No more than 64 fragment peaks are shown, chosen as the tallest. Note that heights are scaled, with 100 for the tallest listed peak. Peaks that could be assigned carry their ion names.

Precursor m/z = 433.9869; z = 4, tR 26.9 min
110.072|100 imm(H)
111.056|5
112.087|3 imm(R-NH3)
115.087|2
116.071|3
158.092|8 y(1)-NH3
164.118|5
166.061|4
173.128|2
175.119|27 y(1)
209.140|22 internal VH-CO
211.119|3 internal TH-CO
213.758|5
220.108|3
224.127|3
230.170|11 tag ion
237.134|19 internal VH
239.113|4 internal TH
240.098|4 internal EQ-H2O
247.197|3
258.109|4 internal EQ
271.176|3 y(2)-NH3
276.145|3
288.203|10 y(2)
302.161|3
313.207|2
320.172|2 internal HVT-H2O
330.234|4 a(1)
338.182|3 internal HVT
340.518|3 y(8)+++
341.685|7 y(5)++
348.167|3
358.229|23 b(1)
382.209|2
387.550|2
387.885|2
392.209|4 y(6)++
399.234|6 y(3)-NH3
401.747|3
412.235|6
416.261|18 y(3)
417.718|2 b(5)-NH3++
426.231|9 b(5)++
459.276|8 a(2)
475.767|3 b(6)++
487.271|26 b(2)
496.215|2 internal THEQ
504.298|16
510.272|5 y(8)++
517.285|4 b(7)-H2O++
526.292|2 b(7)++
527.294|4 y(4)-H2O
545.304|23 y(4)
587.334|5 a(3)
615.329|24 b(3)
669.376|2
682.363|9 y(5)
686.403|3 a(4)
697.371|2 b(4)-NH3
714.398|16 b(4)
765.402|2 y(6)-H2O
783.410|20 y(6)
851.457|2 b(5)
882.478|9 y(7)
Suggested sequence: [TMT6plex]-QEQVHVTHEQIR
Certainty: 99%
Modified residues: a TMT 6/10/11-plex tag on the N-terminus; Formula: C71[13C]4H122N23[15N]O23; Calculated monoisotopic mass: 1731.9219 Da; Explained intensity: 86%; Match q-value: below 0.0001; Source protein: Titin (TTN, A0A5F5PKC5); Species: Equus caballus; Stretches of unproven order: none

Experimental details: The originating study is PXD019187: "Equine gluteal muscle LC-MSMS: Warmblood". Species: Equus caballus. Recorded for this sample: strain: Warmblood; material: gluteus medius muscle; mixed groups: myofibrillar myopathy and control horses in one TMT10 set; extract: RIPA buffer protein extract, tryptic peptides. For digestion, trypsin was used. The instrument in this experiment was Q Exactive HF.